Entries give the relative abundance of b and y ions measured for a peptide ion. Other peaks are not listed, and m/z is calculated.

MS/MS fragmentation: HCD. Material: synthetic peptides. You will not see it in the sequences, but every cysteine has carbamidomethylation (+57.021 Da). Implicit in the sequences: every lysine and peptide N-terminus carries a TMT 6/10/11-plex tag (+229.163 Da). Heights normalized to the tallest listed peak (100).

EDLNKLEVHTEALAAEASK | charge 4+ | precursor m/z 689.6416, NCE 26
232.158 / 2 <y_2++>
359.213 / 1 <b_1>
376.276 / 14 <y_1>
463.308 / 33 <y_2>
474.240 / 4 <b_2>
512.964 / 12 <b_9+++>
529.816 / 4 <b_5++>
534.345 / 36 <y_3>
546.647 / 15 <b_10+++>
586.358 / 4 <b_6++>
589.661 / 48 <b_11+++>
613.340 / 100 <b_12+++>
650.879 / 26 <b_7++>
651.035 / 27 <b_13+++>
663.387 / 30 <y_4>
674.714 / 24 <b_14+++>
698.393 / 9 <b_15+++>
700.414 / 32 <b_8++>
734.425 / 35 <y_5>
741.407 / 6 <b_16+++>
765.086 / 1 <b_17+++>
768.943 / 13 <b_9++>
805.462 / 27 <y_6>
819.467 / 3 <b_10++>
883.988 / 7 <b_11++>
918.546 / 7 <y_7>
919.507 / 11 <b_12++>
976.049 / 5 <b_13++>
989.583 / 3 <y_8>
1011.567 / 4 <b_14++>
1047.086 / 1 <b_15++>
1118.625 / 2 <y_9>
1219.673 / 1 <y_10>

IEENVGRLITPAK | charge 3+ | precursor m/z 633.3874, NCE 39
272.686 / 17 <y_3++>
323.210 / 5 <y_4++>
343.254 / 25 <b_1>
376.276 / 43 <y_1>
447.313 / 17 <y_2>
472.297 / 24 <b_2>
514.290 / 43 <b_7++>
542.856 / 4 <y_8++>
544.366 / 100 <y_3>
570.832 / 9 <b_8++>
592.390 / 5 <y_9++>
601.339 / 16 <b_3>
627.374 / 20 <b_9++>
645.413 / 44 <y_4>
649.411 / 21 <y_10++>
677.898 / 13 <b_10++>
713.933 / 15 <y_11++>
715.382 / 34 <b_4>
726.425 / 2 <b_11++>
758.497 / 14 <y_5>
761.943 / 4 <b_12++>
778.454 / 30 <y_12++>
814.451 / 14 <b_5>
1140.657 / 2 <b_8>

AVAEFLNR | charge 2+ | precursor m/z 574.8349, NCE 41
175.119 / 61 <y_1>
289.162 / 8 <y_2>
301.207 / 41 <b_1>
375.201 / 2 <y_6++>
400.276 / 30 <b_2>
402.246 / 5 <y_3>
471.313 / 31 <b_3>
549.314 / 31 <y_4>
600.355 / 100 <b_4>
678.357 / 5 <y_5>
747.424 / 51 <b_5>
749.394 / 17 <y_6>
848.462 / 15 <y_7>
860.508 / 8 <b_6>

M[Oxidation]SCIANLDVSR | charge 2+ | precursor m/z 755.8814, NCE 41
175.119 / 45 <y_1>
262.151 / 10 <y_2>
361.219 / 100 <y_3>
377.206 / 4 <b_1>
476.246 / 7 <y_4>
589.330 / 6 <y_5>
624.268 / 7 <b_3>
703.373 / 6 <y_6>
737.352 / 5 <b_4>
774.410 / 15 <y_7>
808.389 / 4 <b_5>
887.495 / 11 <y_8>
922.432 / 3 <b_6>
1047.525 / 23 <y_9>
1134.557 / 26 <y_10>
1150.543 / 2 <b_8>

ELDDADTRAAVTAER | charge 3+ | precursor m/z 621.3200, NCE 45
175.119 / 100 <y_1>
304.162 / 5 <y_2>
359.213 / 45 <b_1>
375.199 / 8 <y_3>
437.249 / 6 <y_8++>
472.297 / 16 <b_2>
476.246 / 23 <y_4>
487.773 / 88 <y_9++>
573.285 / 5 <b_8++>
575.315 / 18 <y_5>
580.805 / 7 <y_11++>
587.324 / 32 <b_3>
608.804 / 3 <b_9++>
638.318 / 5 <y_12++>
644.323 / 2 <b_10++>
646.352 / 24 <y_6>
693.857 / 3 <b_11++>
702.351 / 54 <b_4>
717.389 / 41 <y_7>
744.381 / 2 <b_12++>
773.388 / 12 <b_5>
888.415 / 27 <b_6>
989.462 / 1 <b_7>